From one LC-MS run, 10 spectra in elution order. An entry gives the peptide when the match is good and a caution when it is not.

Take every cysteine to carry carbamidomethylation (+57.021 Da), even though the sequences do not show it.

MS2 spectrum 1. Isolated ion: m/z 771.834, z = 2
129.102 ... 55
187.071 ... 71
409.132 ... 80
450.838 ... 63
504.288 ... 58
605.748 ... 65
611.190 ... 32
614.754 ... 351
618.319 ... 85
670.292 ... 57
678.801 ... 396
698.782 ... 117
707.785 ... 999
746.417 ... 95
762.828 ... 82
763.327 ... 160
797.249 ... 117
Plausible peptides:
- ADAEGESDLENSRK with a sodium ion in place of a proton (+21.982 Da); the site is not settled (about even, 40%)
- other (about even, 60%)
Fragment ions:
129.102 ... 55 y1-H2O+
187.071 ... 71 b2+
409.132 ... 80 b4+
450.838 ... 63 none
504.288 ... 58 y4+
605.748 ... 65 none
611.190 ... 32 none
614.754 ... 351 none
618.319 ... 85 none
670.292 ... 57 y12-NH3++
678.801 ... 396 y12++
698.782 ... 117 b13++
707.785 ... 999 none
746.417 ... 95 y6+
762.828 ... 82 precursor-H2O++
763.327 ... 160 precursor-NH3++
797.249 ... 117 b8+

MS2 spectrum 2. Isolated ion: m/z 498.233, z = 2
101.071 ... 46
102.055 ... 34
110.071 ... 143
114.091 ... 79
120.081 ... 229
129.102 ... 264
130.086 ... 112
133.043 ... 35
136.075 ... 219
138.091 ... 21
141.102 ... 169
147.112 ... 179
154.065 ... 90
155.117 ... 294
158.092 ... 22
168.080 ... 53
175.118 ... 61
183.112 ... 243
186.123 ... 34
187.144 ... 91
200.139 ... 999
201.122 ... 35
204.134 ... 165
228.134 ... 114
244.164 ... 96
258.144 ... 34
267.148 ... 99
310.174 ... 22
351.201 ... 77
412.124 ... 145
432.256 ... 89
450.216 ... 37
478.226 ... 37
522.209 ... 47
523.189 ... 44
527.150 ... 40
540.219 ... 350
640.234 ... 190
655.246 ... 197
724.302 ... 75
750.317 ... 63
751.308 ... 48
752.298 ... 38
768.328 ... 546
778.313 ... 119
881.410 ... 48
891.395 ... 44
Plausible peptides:
- NILDNCPK with a sodium ion in place of a proton (+21.982 Da); the site is not settled (highly likely, 90%)
Fragment ions:
101.071 ... 46 none
102.055 ... 34 none
110.071 ... 143 none
114.091 ... 79 none
120.081 ... 229 none
129.102 ... 264 y1-H2O+
130.086 ... 112 y1-NH3+
133.043 ... 35 Imm-C(cam)
136.075 ... 219 none
138.091 ... 21 none
141.102 ... 169 none
147.112 ... 179 y1+
154.065 ... 90 none
155.117 ... 294 none
158.092 ... 22 none
168.080 ... 53 none
175.118 ... 61 none
183.112 ... 243 none
186.123 ... 34 none
187.144 ... 91 none
200.139 ... 999 a2+
201.122 ... 35 none
204.134 ... 165 none
228.134 ... 114 b2+
244.164 ... 96 y2+
258.144 ... 34 none
267.148 ... 99 none
310.174 ... 22 none
351.201 ... 77 none
412.124 ... 145 none
432.256 ... 89 none
450.216 ... 37 none
478.226 ... 37 b4+
522.209 ... 47 none
523.189 ... 44 none
527.150 ... 40 none
540.219 ... 350 none
640.234 ... 190 none
655.246 ... 197 y5+
724.302 ... 75 a6+
750.317 ... 63 y6-H2O+
751.308 ... 48 y6-NH3+
752.298 ... 38 b6+
768.328 ... 546 y6+
778.313 ... 119 none
881.410 ... 48 y7+
891.395 ... 44 none

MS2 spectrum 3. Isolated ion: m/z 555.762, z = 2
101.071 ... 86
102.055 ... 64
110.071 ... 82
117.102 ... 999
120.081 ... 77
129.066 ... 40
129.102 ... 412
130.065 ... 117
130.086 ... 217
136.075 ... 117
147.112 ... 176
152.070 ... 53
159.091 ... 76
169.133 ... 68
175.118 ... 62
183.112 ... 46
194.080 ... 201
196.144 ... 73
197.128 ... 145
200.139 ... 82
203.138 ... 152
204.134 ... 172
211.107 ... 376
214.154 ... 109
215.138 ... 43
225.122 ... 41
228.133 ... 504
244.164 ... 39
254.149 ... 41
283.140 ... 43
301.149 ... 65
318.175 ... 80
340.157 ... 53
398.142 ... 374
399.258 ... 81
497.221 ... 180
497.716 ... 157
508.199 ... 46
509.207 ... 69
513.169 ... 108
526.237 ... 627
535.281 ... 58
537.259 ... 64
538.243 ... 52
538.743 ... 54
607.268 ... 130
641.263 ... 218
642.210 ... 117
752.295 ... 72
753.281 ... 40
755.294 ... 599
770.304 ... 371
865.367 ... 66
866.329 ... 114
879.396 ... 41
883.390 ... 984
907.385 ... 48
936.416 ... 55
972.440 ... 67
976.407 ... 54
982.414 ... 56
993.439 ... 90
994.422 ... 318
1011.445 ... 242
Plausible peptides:
- VQLEDWNGK with a sodium ion in place of a proton (+21.982 Da); the site is not settled (highly likely, 90%)
Fragment ions:
101.071 ... 86 Imm-Q
102.055 ... 64 Imm-E
110.071 ... 82 none
117.102 ... 999 none
120.081 ... 77 none
129.066 ... 40 none
129.102 ... 412 y1-H2O+
130.065 ... 117 none
130.086 ... 217 y1-NH3+
136.075 ... 117 none
147.112 ... 176 y1+
152.070 ... 53 none
159.091 ... 76 Imm-W
169.133 ... 68 none
175.118 ... 62 none
183.112 ... 46 none
194.080 ... 201 none
196.144 ... 73 none
197.128 ... 145 none
200.139 ... 82 a2+
203.138 ... 152 none
204.134 ... 172 y2+
211.107 ... 376 b2-NH3+
214.154 ... 109 none
215.138 ... 43 none
225.122 ... 41 none
228.133 ... 504 b2+
244.164 ... 39 none
254.149 ... 41 none
283.140 ... 43 none
301.149 ... 65 y3-NH3+
318.175 ... 80 y3+
340.157 ... 53 none
398.142 ... 374 none
399.258 ... 81 none
497.221 ... 180 y8-H2O++
497.716 ... 157 y8-NH3++
508.199 ... 46 QLED[Cation:Na] internal
509.207 ... 69 none
513.169 ... 108 none
526.237 ... 627 none
535.281 ... 58 none
537.259 ... 64 none
538.243 ... 52 none
538.743 ... 54 none
607.268 ... 130 b5+
641.263 ... 218 y5+
642.210 ... 117 none
752.295 ... 72 y6-H2O+
753.281 ... 40 y6-NH3+
755.294 ... 599 none
770.304 ... 371 y6+
865.367 ... 66 none
866.329 ... 114 none
879.396 ... 41 a7+
883.390 ... 984 y7+
907.385 ... 48 b7+
936.416 ... 55 none
972.440 ... 67 none
976.407 ... 54 none
982.414 ... 56 none
993.439 ... 90 y8-H2O+
994.422 ... 318 y8-NH3+
1011.445 ... 242 y8+

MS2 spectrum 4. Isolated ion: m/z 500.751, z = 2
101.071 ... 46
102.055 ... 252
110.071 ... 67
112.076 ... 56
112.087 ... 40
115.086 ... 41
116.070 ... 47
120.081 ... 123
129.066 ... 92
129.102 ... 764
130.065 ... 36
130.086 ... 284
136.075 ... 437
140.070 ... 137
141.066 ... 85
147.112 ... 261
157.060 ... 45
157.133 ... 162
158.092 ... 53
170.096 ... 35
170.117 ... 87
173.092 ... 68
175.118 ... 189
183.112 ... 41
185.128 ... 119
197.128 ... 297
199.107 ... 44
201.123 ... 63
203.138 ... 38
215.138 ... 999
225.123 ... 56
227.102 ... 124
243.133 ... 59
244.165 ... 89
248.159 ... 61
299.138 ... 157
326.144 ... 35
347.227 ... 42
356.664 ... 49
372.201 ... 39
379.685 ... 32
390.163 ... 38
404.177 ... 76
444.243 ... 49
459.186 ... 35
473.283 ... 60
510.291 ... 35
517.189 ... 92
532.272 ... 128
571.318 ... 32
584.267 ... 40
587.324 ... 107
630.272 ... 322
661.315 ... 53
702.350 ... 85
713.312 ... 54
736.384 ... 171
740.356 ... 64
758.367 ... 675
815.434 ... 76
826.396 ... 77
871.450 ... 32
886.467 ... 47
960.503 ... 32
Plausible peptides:
- ELPEYSLK with a sodium ion in place of a proton (+21.982 Da) (unlocalised) (highly likely, 90%)
Fragment ions:
101.071 ... 46 none
102.055 ... 252 a1+
110.071 ... 67 none
112.076 ... 56 none
112.087 ... 40 none
115.086 ... 41 none
116.070 ... 47 none
120.081 ... 123 none
129.066 ... 92 none
129.102 ... 764 y1-H2O+
130.065 ... 36 none
130.086 ... 284 y1-NH3+
136.075 ... 437 Imm-Y
140.070 ... 137 none
141.066 ... 85 none
147.112 ... 261 y1+
157.060 ... 45 none
157.133 ... 162 none
158.092 ... 53 none
170.096 ... 35 none
170.117 ... 87 none
173.092 ... 68 none
175.118 ... 189 none
183.112 ... 41 SL-H2O internal
185.128 ... 119 none
197.128 ... 297 none
199.107 ... 44 none
201.123 ... 63 SL internal
203.138 ... 38 none
215.138 ... 999 a2+
225.123 ... 56 b2-H2O+
227.102 ... 124 none
243.133 ... 59 b2+
244.165 ... 89 none
248.159 ... 61 none
299.138 ... 157 none
326.144 ... 35 none
347.227 ... 42 y3+
356.664 ... 49 none
372.201 ... 39 none
379.685 ... 32 y6++
390.163 ... 38 none
404.177 ... 76 none
444.243 ... 49 none
459.186 ... 35 none
473.283 ... 60 none
510.291 ... 35 y4+
517.189 ... 92 none
532.272 ... 128 none
571.318 ... 32 none
584.267 ... 40 none
587.324 ... 107 none
630.272 ... 322 none
661.315 ... 53 y5+
702.350 ... 85 none
713.312 ... 54 none
736.384 ... 171 none
740.356 ... 64 y6-H2O+
758.367 ... 675 y6+
815.434 ... 76 none
826.396 ... 77 none
871.450 ... 32 y7+
886.467 ... 47 none
960.503 ... 32 none

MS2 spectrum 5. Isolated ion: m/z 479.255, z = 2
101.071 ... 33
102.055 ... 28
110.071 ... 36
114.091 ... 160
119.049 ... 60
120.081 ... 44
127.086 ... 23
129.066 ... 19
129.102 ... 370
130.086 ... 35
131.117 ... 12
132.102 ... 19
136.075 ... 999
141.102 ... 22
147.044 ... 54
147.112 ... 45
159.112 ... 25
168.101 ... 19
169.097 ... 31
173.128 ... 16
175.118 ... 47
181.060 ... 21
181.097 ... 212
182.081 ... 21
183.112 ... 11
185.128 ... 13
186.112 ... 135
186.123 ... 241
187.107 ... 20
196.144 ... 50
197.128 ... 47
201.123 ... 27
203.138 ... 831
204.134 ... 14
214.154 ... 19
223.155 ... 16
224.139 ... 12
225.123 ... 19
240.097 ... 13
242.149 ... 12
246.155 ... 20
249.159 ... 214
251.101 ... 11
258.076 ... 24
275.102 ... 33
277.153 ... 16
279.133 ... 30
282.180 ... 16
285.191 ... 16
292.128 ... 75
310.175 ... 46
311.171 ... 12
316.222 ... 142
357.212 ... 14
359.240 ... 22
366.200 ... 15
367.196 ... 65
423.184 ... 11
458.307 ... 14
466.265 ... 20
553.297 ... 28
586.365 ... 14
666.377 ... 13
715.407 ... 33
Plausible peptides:
- YQLSVGKY (highly likely, 85%)
- other (less likely, 15%)
Fragment ions:
101.071 ... 33 Imm-Q
102.055 ... 28 none
110.071 ... 36 none
114.091 ... 160 none
119.049 ... 60 none
120.081 ... 44 none
127.086 ... 23 none
129.066 ... 19 none
129.102 ... 370 none
130.086 ... 35 none
131.117 ... 12 none
132.102 ... 19 none
136.075 ... 999 Imm-Y
141.102 ... 22 none
147.044 ... 54 none
147.112 ... 45 none
159.112 ... 25 none
168.101 ... 19 none
169.097 ... 31 none
173.128 ... 16 none
175.118 ... 47 none
181.060 ... 21 none
181.097 ... 212 none
182.081 ... 21 y1+
183.112 ... 11 none
185.128 ... 13 none
186.112 ... 135 none
186.123 ... 241 none
187.107 ... 20 none
196.144 ... 50 none
197.128 ... 47 none
201.123 ... 27 none
203.138 ... 831 none
204.134 ... 14 none
214.154 ... 19 none
223.155 ... 16 none
224.139 ... 12 none
225.123 ... 19 y4-NH3++
240.097 ... 13 none
242.149 ... 12 none
246.155 ... 20 none
249.159 ... 214 none
251.101 ... 11 none
258.076 ... 24 none
275.102 ... 33 b2-NH3+
277.153 ... 16 y5++
279.133 ... 30 none
282.180 ... 16 none
285.191 ... 16 VGK internal
292.128 ... 75 b2+
310.175 ... 46 y2+
311.171 ... 12 none
316.222 ... 142 none
357.212 ... 14 LSVG internal
359.240 ... 22 none
366.200 ... 15 none
367.196 ... 65 y3+
423.184 ... 11 none
458.307 ... 14 none
466.265 ... 20 y4+
553.297 ... 28 y5+
586.365 ... 14 none
666.377 ... 13 y6+
715.407 ... 33 none

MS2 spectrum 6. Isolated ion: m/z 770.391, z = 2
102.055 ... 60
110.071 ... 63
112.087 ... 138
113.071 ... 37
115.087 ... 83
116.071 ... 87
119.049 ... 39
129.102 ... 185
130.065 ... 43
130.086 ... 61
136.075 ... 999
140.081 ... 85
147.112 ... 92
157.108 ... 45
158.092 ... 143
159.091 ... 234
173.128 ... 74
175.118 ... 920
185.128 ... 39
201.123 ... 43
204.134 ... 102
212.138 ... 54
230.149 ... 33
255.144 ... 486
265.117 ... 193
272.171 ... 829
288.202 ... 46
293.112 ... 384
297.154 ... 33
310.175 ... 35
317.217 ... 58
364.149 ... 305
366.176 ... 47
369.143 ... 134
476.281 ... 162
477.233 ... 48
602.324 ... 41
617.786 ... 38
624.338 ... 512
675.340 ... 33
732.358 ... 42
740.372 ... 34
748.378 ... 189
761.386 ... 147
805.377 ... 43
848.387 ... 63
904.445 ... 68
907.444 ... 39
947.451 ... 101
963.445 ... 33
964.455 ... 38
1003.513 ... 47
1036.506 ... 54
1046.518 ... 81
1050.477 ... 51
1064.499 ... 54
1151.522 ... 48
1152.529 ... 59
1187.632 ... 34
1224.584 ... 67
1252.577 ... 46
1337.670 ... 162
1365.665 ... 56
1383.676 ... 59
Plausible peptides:
- YEALVVTHESTIR with a sodium ion in place of a proton (+21.982 Da); the site is not settled (highly likely, 90%)
Fragment ions:
102.055 ... 60 Imm-E
110.071 ... 63 Imm-H
112.087 ... 138 Imm-R-NH3
113.071 ... 37 none
115.087 ... 83 none
116.071 ... 87 none
119.049 ... 39 none
129.102 ... 185 none
130.065 ... 43 none
130.086 ... 61 none
136.075 ... 999 Imm-Y
140.081 ... 85 none
147.112 ... 92 none
157.108 ... 45 y1-H2O+
158.092 ... 143 y1-NH3+
159.091 ... 234 none
173.128 ... 74 VT-CO internal
175.118 ... 920 y1+
185.128 ... 39 AL internal
201.123 ... 43 VT internal
204.134 ... 102 none
212.138 ... 54 none
230.149 ... 33 none
255.144 ... 486 none
265.117 ... 193 a2+
272.171 ... 829 none
288.202 ... 46 y2+
293.112 ... 384 b2+
297.154 ... 33 none
310.175 ... 35 none
317.217 ... 58 none
364.149 ... 305 b3+
366.176 ... 47 none
369.143 ... 134 none
476.281 ... 162 y4+
477.233 ... 48 b4+
602.324 ... 41 none
617.786 ... 38 b11-H2O++
624.338 ... 512 y11++
675.340 ... 33 none
732.358 ... 42 none
740.372 ... 34 none
748.378 ... 189 none
761.386 ... 147 precursor-H2O++
805.377 ... 43 none
848.387 ... 63 y7-NH3+
904.445 ... 68 none
907.444 ... 39 none
947.451 ... 101 y8-NH3+
963.445 ... 33 none
964.455 ... 38 none
1003.513 ... 47 none
1036.506 ... 54 a9+
1046.518 ... 81 y9-NH3+
1050.477 ... 51 none
1064.499 ... 54 b9+
1151.522 ... 48 b10+
1152.529 ... 59 b10+ 13C
1187.632 ... 34 none
1224.584 ... 67 a11+
1252.577 ... 46 b11+
1337.670 ... 162 a12+
1365.665 ... 56 b12+
1383.676 ... 59 none

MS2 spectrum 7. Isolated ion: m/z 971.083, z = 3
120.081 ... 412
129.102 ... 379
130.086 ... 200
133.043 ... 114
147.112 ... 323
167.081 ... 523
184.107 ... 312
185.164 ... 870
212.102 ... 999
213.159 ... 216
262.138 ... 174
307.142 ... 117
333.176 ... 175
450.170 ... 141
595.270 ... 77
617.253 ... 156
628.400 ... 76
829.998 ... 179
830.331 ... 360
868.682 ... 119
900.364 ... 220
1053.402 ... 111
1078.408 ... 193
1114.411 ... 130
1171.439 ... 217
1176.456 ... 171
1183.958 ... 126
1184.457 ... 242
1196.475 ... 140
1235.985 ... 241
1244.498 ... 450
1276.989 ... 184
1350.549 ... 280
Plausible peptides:
- LVPNPGQEDADRDGVGDVCQGDFDADK plus a sodium ion in place of a proton (+21.982 Da), site not determined (about even, 40%)
- other (about even, 60%)
Fragment ions:
120.081 ... 412 Imm-F
129.102 ... 379 y1-H2O+
130.086 ... 200 y1-NH3+
133.043 ... 114 Imm-C(cam)
147.112 ... 323 y1+
167.081 ... 523 none
184.107 ... 312 none
185.164 ... 870 a2+
212.102 ... 999 none
213.159 ... 216 b2+
262.138 ... 174 y2+
307.142 ... 117 none
333.176 ... 175 y3+
450.170 ... 141 none
595.270 ... 77 none
617.253 ... 156 y5+
628.400 ... 76 none
829.998 ... 179 none
830.331 ... 360 none
868.682 ... 119 none
900.364 ... 220 y25+++
1053.402 ... 111 none
1078.408 ... 193 none
1114.411 ... 130 none
1171.439 ... 217 none
1176.456 ... 171 y10+
1183.958 ... 126 none
1184.457 ... 242 none
1196.475 ... 140 none
1235.985 ... 241 y23-NH3++
1244.498 ... 450 y23++
1276.989 ... 184 none
1350.549 ... 280 none

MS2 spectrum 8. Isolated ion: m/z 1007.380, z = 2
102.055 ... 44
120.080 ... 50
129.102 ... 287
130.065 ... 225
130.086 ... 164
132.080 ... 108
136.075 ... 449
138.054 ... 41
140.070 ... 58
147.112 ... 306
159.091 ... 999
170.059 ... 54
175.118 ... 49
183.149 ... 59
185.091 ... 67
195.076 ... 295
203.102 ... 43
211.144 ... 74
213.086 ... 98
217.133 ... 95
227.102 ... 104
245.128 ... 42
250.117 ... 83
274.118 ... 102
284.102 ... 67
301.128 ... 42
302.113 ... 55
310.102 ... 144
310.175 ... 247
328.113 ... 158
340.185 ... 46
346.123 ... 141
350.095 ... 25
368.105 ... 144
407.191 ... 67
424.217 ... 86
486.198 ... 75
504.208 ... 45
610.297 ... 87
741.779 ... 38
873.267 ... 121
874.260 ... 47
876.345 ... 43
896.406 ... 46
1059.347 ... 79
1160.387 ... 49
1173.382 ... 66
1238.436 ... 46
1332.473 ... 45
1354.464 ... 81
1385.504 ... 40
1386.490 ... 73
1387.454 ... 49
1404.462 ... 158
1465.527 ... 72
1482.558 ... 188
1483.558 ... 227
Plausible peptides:
- ETDWPFCSDEDWNYK + a sodium ion in place of a proton (+21.982 Da) (site open) (highly likely, 90%)
Fragment ions:
102.055 ... 44 a1+
120.080 ... 50 Imm-F
129.102 ... 287 y1-H2O+
130.065 ... 225 none
130.086 ... 164 y1-NH3+
132.080 ... 108 none
136.075 ... 449 Imm-Y
138.054 ... 41 none
140.070 ... 58 none
147.112 ... 306 y1+
159.091 ... 999 Imm-W
170.059 ... 54 none
175.118 ... 49 none
183.149 ... 59 none
185.091 ... 67 none
195.076 ... 295 none
203.102 ... 43 a2+
211.144 ... 74 none
213.086 ... 98 b2-H2O+
217.133 ... 95 PF-CO internal
227.102 ... 104 none
245.128 ... 42 PF internal
250.117 ... 83 none
274.118 ... 102 DW-CO internal
284.102 ... 67 none
301.128 ... 42 WN internal
302.113 ... 55 DW internal
310.102 ... 144 none
310.175 ... 247 y2+
328.113 ... 158 b3-H2O+
340.185 ... 46 none
346.123 ... 141 b3+
350.095 ... 25 none
368.105 ... 144 none
407.191 ... 67 y3-NH3+
424.217 ... 86 y3+
486.198 ... 75 none
504.208 ... 45 none
610.297 ... 87 y4+
741.779 ... 38 y11++
873.267 ... 121 none
874.260 ... 47 none
876.345 ... 43 y6+
896.406 ... 46 none
1059.347 ... 79 none
1160.387 ... 49 none
1173.382 ... 66 none
1238.436 ... 46 y9+
1332.473 ... 45 none
1354.464 ... 81 none
1385.504 ... 40 y10+
1386.490 ... 73 none
1387.454 ... 49 none
1404.462 ... 158 b11+
1465.527 ... 72 y11-NH3+
1482.558 ... 188 y11+
1483.558 ... 227 y11+ 13C

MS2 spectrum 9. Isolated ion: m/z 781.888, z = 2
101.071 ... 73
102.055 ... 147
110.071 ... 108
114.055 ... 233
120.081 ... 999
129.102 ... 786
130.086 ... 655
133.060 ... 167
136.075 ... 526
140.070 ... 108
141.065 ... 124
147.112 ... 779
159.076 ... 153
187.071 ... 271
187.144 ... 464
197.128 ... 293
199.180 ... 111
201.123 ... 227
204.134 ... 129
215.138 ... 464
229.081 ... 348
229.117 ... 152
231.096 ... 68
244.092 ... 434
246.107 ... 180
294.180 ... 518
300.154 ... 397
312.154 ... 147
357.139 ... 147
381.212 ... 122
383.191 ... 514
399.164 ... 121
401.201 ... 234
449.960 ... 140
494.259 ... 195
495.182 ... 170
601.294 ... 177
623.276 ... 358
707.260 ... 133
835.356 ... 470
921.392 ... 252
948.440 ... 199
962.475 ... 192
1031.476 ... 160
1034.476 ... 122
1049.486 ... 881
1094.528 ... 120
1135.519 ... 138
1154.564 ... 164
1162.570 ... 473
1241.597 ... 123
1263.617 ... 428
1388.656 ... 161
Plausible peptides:
- ADLTITLPDGYSFK with a sodium ion in place of a proton (+21.982 Da) (unlocalised) (highly likely, 90%)
Fragment ions:
101.071 ... 73 none
102.055 ... 147 none
110.071 ... 108 none
114.055 ... 233 none
120.081 ... 999 Imm-F
129.102 ... 786 y1-H2O+
130.086 ... 655 y1-NH3+
133.060 ... 167 none
136.075 ... 526 Imm-Y
140.070 ... 108 none
141.065 ... 124 none
147.112 ... 779 y1+
159.076 ... 153 a2+
187.071 ... 271 b2+
187.144 ... 464 LT-CO internal
197.128 ... 293 LT-H2O internal
199.180 ... 111 none
201.123 ... 227 DL-CO internal
204.134 ... 129 none
215.138 ... 464 LT internal
229.081 ... 348 none
229.117 ... 152 DL internal
231.096 ... 68 none
244.092 ... 434 none
246.107 ... 180 none
294.180 ... 518 y2+
300.154 ... 397 b3+
312.154 ... 147 none
357.139 ... 147 none
381.212 ... 122 y3+
383.191 ... 514 b4-H2O+
399.164 ... 121 none
401.201 ... 234 b4+
449.960 ... 140 none
494.259 ... 195 none
495.182 ... 170 none
601.294 ... 177 y5+
623.276 ... 358 none
707.260 ... 133 none
835.356 ... 470 y7+
921.392 ... 252 none
948.440 ... 199 y8+
962.475 ... 192 b9+
1031.476 ... 160 y9-H2O+
1034.476 ... 122 none
1049.486 ... 881 y9+
1094.528 ... 120 none
1135.519 ... 138 none
1154.564 ... 164 none
1162.570 ... 473 y10+
1241.597 ... 123 none
1263.617 ... 428 y11+
1388.656 ... 161 none

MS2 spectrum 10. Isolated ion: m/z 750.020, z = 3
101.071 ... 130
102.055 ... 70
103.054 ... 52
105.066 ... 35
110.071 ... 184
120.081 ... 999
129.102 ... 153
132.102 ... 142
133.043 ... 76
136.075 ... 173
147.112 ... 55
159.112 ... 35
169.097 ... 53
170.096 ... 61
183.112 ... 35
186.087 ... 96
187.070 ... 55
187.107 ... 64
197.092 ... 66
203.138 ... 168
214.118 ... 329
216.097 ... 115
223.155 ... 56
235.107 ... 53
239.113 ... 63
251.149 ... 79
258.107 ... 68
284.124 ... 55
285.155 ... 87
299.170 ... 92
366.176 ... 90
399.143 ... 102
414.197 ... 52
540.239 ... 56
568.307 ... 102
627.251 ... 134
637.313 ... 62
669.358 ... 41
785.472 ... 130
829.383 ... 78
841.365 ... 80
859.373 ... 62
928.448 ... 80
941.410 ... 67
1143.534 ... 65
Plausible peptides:
- VNAEGSVDSVFSQVCTHLDAL (almost certain, 99%)
Fragment ions:
101.071 ... 130 Imm-Q
102.055 ... 70 Imm-E
103.054 ... 52 none
105.066 ... 35 none
110.071 ... 184 Imm-H
120.081 ... 999 Imm-F
129.102 ... 153 none
132.102 ... 142 y1+
133.043 ... 76 Imm-C(cam)
136.075 ... 173 none
147.112 ... 55 none
159.112 ... 35 SV-CO internal
169.097 ... 53 SV-H2O internal
170.096 ... 61 none
183.112 ... 35 none
186.087 ... 96 NA internal
187.070 ... 55 EG internal
187.107 ... 64 SV internal
197.092 ... 66 b2-NH3+
203.138 ... 168 y2+
214.118 ... 329 b2+
216.097 ... 115 SQ internal
223.155 ... 56 HL-CO internal
235.107 ... 53 FS internal
239.113 ... 63 TH internal
251.149 ... 79 HL internal
258.107 ... 68 AEG internal
284.124 ... 55 none
285.155 ... 87 b3+
299.170 ... 92 none
366.176 ... 90 HLD internal
399.143 ... 102 CTH internal
414.197 ... 52 b4+
540.239 ... 56 b6-H2O+
568.307 ... 102 y5+
627.251 ... 134 none
637.313 ... 62 none
669.358 ... 41 y6+
785.472 ... 130 none
829.383 ... 78 y7+
841.365 ... 80 b9-H2O+
859.373 ... 62 b9+
928.448 ... 80 y8+
941.410 ... 67 b10-NH3+
1143.534 ... 65 y10+

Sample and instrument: Species of origin: Equus caballus. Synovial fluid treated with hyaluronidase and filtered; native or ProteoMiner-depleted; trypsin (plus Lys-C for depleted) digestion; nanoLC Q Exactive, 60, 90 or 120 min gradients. Conditions of this sample: material: synovial fluid; extract: ProteoMiner depleted. Protease for the digest: trypsin. Instrument of acquisition: Q Exactive.